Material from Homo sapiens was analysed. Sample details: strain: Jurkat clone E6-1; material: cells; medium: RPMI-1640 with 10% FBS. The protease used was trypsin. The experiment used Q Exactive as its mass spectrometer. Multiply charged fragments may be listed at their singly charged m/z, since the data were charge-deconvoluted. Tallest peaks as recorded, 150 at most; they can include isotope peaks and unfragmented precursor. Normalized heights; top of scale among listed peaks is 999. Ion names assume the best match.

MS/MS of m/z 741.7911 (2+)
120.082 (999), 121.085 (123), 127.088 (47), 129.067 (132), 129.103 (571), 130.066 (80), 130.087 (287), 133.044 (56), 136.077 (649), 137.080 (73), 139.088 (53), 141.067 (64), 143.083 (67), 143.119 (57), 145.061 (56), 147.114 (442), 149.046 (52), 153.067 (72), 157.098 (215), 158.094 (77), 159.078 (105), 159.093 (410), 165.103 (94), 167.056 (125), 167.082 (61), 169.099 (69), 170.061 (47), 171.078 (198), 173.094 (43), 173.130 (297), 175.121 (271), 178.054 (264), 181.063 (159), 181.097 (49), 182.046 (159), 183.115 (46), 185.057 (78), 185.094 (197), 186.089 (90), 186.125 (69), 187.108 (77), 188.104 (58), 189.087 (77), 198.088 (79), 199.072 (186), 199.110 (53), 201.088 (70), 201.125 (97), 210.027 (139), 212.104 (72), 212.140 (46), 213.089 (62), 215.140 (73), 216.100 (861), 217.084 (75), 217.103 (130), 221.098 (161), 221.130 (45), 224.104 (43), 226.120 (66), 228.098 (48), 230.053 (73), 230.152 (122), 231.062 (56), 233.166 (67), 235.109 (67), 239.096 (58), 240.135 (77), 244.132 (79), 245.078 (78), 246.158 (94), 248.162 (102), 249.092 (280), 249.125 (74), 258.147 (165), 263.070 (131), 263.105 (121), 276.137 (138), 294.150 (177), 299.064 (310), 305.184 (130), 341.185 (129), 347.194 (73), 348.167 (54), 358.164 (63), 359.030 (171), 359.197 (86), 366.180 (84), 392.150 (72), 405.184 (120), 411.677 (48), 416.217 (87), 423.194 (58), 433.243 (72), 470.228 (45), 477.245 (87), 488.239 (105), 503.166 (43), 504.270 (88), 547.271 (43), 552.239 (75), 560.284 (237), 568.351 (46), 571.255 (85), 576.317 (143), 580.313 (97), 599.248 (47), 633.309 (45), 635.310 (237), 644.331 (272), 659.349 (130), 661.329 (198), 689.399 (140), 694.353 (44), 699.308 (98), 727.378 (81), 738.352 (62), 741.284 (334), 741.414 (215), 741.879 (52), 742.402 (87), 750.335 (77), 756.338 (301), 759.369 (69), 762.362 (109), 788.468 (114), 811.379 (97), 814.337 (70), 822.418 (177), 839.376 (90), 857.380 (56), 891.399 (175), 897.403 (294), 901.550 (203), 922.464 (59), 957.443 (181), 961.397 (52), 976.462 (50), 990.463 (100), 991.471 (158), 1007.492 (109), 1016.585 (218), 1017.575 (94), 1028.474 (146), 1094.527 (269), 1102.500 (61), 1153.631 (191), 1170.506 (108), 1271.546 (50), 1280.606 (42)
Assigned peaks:
147.114 → y1+ +K
294.150 → y2+ +M[Oxidation]
423.194 → y3+ +E
552.239 → y4+ +E
699.308 → y5+ +F
814.337 → y6+ +D
961.397 → y7+ +F
249.092 → b2+ +M[Oxidation]T
129.103 → y1-H2O+
130.087 → y1-NH3+
230.152 → y2-CH4SO+
359.197 → y3-CH4SO+
405.184 → y3-H2O+
488.239 → y4-CH4SO+
635.310 → y5-CH4SO+
750.335 → y6-CH4SO+
897.403 → y7-CH4SO+
1170.506 → y10-CH4SO+
1271.546 → y11-CH4SO+
185.094 → b2-CH4SO+
221.098 → a2+
120.082 → imm. F
121.085 → imm. F 13C
Best candidate: M[Oxidation]TGSEFDFEEM[Oxidation]K, probability 0.99
Molecular formula: C62H91N13O25S2; Intensity explained: 24%; Bond coverage: 8 of 11; Species: Homo sapiens; Observed mass: 1481.568 Da